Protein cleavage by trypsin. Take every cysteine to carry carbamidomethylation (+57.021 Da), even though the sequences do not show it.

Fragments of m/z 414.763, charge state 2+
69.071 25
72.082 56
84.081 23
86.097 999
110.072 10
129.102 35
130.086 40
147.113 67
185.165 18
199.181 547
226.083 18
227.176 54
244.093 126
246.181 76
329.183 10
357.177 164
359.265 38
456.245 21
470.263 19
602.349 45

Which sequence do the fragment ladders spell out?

The neutral mass is 827.511 Da for the 2+ precursor at m/z 414.763.

From the C-terminus, the y series, with water plus one proton (19.018) as its origin:
y1 147.113: +128.095 = K
y2 246.181: +99.068 = V
y3 359.265: +113.084 = L/I
y5 602.349: +243.084 = possibly D + Q, or E + N, or G + W
Step from the last y ion to MH+: 226.17 = a gap consistent with L/I + L/I

Series: b; read from: N-terminus; start: a proton (1.007):
b2 227.176: +226.169 = a gap consistent with L/I + L/I
b4 470.263: +243.087 = possibly D + Q, or E + N, or G + W
From the end of the b ladder to the whole peptide (MH+, less water): 340.25 = a gap that this step does not resolve

Partial sequence: <gap 226.169><gap 243.087>LVK. Read L as L or I.

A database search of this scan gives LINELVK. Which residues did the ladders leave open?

LI accounts for the 226.169 gap (calc. 226.168).
NE accounts for the 243.087 gap (calc. 243.086).
Calculated mass 827.512 Da; observed 827.511 Da.

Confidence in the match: 90%
Other possibilities: LINEIVK [5%]
Fragment matches for the leading candidate:
* 72.082 = imm. V
* 84.081 = imm. K-NH3
* 86.097 = imm. L/I
* 129.102 = y1-H2O
* 130.086 = y1-NH3
* 147.113 = y1
* 199.181 = a2
* 226.083 = internal NE-H2O
* 227.176 = b2
* 244.093 = internal NE
* 246.181 = y2
* 357.177 = internal INE
* 359.265 = y3
* 456.245 = internal NELV
* 470.263 = b4
* 602.349 = y5